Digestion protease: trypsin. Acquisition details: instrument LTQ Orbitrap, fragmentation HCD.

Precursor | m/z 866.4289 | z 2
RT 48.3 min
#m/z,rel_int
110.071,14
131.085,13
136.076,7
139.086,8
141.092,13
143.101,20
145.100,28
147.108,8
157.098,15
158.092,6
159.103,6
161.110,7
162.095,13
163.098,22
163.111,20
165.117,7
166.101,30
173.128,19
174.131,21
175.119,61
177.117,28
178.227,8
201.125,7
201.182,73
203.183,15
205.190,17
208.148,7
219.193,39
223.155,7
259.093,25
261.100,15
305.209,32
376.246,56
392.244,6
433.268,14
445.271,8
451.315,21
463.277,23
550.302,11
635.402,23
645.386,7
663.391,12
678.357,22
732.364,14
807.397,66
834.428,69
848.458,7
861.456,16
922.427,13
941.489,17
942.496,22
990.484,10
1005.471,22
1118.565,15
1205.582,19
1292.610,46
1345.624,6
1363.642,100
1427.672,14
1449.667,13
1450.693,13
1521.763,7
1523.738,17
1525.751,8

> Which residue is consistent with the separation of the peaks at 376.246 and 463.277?
For a gap of 87.031, the match is serine (S), with residue mass 87.032.

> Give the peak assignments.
[(175.119, "y1"), (678.357, "y5"), (807.397, "y6"), (922.427, "y7"), (376.246, "b1"), (463.277, "b2"), (663.391, "b4"), (158.092, "y1-NH3"), (1205.582, "y10-CH4SO"), (1292.610, "y11-CH4SO"), (445.271, "b2-H2O"), (645.386, "b4-H2O"), (861.456, "b6-CH4SO"), (635.402, "a4"), (834.428, "parent-CH4SO 2+"), (305.209, "tag ion")]

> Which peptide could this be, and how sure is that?
[+304.2054]-ASSIM[+15.9949]DELFQDR, high

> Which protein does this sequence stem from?
Clusterin (CLU, P17697), residues 177 to 188.

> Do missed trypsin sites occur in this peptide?
No, none.

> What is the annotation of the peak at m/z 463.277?
m/z 463.277 is due to b2, that is, the first 2 residues (AS), charge 1+.